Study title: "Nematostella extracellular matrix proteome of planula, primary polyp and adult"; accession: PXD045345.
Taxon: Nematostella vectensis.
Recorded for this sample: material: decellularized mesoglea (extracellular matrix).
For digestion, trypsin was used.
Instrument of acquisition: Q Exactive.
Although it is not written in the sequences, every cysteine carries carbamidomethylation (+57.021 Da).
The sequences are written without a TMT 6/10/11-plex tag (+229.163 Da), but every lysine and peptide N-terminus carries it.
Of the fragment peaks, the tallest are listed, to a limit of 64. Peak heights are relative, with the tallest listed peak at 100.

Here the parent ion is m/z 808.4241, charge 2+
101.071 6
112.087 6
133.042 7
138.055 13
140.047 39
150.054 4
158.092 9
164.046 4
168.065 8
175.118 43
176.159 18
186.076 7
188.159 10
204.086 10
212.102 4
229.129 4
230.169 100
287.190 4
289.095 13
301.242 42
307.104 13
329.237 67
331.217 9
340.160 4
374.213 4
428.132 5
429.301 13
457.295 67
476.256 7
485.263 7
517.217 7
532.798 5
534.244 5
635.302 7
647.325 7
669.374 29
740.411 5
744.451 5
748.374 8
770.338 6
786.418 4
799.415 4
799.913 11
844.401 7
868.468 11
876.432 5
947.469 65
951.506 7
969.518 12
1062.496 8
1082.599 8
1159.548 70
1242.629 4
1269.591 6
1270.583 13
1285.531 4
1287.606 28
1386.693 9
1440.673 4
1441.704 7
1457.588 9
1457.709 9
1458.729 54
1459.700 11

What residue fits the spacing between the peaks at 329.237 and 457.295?
The gap equals 128.058 and corresponds to glutamine (Q), which has a residue mass of 128.059.

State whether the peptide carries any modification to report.
No modifications to list.

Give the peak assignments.
175.118,y1 +R
374.213,y3 +QA
534.244,y4 +C
647.325,y5 +L
748.374,y6 +T
876.432,y7 +Q
947.469,y8 +A
1062.496,y9 +D
1159.548,y10 +P
1287.606,y11 +Q
329.237,b1 +V
457.295,b2 +Q
669.374,b4 +PD
740.411,b5 +A
868.468,b6 +Q
969.518,b7 +T
1082.599,b8 +L
1242.629,b9 +C
158.092,y1-17
229.129,y2-17
517.217,y4-17
1269.591,y11-18
1270.583,y11-17
635.302,y11-18^2+
951.506,b7-18
301.242,a1
429.301,a2
799.415,precursor-18^2+
799.913,precursor-17^2+
289.095,int CQ
101.071,immonium Q
112.087,immonium R-17
133.042,immonium C(cam)
230.169,whole tag

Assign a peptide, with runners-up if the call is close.
  VQPDAQTLCQAR (confident, 99%)